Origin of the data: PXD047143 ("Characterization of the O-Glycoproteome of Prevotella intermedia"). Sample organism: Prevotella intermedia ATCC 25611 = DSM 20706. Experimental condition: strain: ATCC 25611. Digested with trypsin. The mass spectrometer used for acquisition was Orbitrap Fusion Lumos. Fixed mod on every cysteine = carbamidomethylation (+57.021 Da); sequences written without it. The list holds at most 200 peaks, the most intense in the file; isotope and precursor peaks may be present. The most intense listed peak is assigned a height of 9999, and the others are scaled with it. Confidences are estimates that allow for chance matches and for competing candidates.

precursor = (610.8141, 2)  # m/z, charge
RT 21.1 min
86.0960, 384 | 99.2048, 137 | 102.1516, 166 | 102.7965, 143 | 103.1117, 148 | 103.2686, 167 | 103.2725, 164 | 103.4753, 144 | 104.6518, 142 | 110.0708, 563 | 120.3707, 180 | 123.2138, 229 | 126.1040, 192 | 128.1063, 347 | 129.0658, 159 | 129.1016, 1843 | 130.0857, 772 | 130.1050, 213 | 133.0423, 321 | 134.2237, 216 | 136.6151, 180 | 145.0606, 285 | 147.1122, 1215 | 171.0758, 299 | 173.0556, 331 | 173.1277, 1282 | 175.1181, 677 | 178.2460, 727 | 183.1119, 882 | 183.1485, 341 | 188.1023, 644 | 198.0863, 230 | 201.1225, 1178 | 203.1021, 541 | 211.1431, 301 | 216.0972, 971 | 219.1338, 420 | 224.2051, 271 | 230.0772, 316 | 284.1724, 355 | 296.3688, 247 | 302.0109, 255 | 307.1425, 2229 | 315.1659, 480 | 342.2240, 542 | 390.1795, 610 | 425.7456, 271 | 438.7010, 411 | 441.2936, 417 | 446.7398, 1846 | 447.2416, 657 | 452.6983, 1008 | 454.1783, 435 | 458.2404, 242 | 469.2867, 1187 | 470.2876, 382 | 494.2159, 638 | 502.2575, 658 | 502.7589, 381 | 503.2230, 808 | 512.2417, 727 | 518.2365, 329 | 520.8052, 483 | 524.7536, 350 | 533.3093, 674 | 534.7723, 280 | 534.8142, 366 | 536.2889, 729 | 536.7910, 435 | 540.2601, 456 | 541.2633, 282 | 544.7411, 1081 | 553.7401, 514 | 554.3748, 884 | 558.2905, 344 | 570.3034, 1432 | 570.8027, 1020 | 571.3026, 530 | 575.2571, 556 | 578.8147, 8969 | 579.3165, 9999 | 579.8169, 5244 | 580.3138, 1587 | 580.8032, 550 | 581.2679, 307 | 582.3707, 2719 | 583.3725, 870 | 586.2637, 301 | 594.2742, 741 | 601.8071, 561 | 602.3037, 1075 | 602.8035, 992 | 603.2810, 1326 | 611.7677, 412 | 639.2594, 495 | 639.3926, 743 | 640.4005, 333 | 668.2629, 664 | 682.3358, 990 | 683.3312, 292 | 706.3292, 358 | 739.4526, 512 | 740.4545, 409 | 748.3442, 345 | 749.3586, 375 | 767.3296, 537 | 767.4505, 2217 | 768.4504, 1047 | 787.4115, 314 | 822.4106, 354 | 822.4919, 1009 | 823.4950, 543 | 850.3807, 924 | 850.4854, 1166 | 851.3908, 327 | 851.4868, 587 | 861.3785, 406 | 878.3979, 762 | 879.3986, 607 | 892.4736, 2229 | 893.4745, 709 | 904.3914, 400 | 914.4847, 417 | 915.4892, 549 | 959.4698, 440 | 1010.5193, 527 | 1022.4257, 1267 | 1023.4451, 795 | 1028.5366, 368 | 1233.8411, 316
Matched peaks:
- 147.1122: y1 +K
- 307.1425: y2 +C
- 454.1783: y3 +M(ox)
- 639.2594: y5 +GQ
- 469.2867: b4
- 582.3707: b5 +L
- 639.3926: b6 +G
- 767.4505: b7 +Q
- 914.4847: b8 +M(ox)
- 129.1016: y1-H2O
- 130.0857: y1-NH3
- 390.1795: y3-CH4SO
- 518.2365: y4-CH4SO
- 575.2571: y5-CH4SO
- 787.4115: y7-CH4SO
- 850.4854: b8-CH4SO
- 1010.5193: b9-CH4SO
- 342.2240: a3
- 441.2936: a4
- 554.3748: a5
- 739.4526: a7
- 578.8147: prec-CH4SO++
- 601.8071: prec-H2O++
- 602.3037: prec-NH3++
- 86.0960: immonium L/I
- 133.0423: immonium C(cam)
- 130.1050: y1-H2O 13C
- 470.2876: b4 13C
- 579.3165: prec-CH4SO++ 13C
- 579.8169: prec-CH4SO++ 13C2
- 580.3138: prec-CH4SO++ 13C3
- 583.3725: b5 13C
- 602.8035: prec-NH3++ 13C
- 640.4005: b6 13C
- 740.4545: a7 13C
- 768.4504: b7 13C
- 851.4868: b8-CH4SO 13C
First choice: RNVVLGQM(ox)CK
Reliability: 99%
Elemental formula: C49H89N17O15S2
Mass error: -2.4 ppm
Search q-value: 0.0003
Precursor neutral mass: 1219.614 Da
Order taken from the database: R1-V4